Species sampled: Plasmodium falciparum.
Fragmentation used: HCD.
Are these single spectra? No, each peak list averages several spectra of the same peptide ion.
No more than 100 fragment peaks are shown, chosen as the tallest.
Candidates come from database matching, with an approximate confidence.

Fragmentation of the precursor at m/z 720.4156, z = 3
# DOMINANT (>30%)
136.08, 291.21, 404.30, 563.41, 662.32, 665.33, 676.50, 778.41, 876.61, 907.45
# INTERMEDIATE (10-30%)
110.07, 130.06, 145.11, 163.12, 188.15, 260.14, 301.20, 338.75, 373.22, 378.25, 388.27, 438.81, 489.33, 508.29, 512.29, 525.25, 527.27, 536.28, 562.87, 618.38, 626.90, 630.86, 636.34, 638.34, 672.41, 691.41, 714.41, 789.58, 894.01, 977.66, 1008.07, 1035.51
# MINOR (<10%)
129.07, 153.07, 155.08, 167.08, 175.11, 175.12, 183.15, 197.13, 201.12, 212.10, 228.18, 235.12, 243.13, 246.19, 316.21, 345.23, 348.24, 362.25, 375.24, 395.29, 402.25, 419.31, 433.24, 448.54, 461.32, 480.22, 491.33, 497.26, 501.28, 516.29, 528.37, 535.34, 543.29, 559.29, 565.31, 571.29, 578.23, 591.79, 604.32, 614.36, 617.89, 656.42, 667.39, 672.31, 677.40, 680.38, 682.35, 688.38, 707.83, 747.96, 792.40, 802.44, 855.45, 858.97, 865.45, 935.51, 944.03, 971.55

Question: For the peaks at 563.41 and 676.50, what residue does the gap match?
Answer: A residue mass of 113.08, that of leucine or isoleucine (L/I), matches the observed gap of 113.09.

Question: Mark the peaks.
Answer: 291.21 y1; 665.33 b4; 676.50 y3; 563.41 y2; 876.61 y5; 136.08 imm(Y); 778.41 b5; 907.45 b6; 260.14 b1; 562.87 y7 2+; 489.33 y6 2+; 536.28 b3; 977.66 y6; 145.11 tag ion; 618.38 y8-NH3 2+; 373.22 b2; 508.29 a3; 626.90 y8 2+; 714.41 parent-H2O 3+; 789.58 y4; 691.41 y9 2+; 1035.51 b7; 338.75 y3 2+; 438.81 y5 2+; 894.01 y12 2+; 243.13 int EL; 617.89 y8-H2O 2+; 747.96 y10 2+; 201.12 int SI; 345.23 a2; 395.29 y4 2+

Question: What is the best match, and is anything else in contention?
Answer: (+144.10)-DIYELEQFTSIIK(+144.10)K(+144.10)
Probability: 0.99

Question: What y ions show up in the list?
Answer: y1, y2, y3, y4, y5, y6, y7, y8, y9, y10 and y12.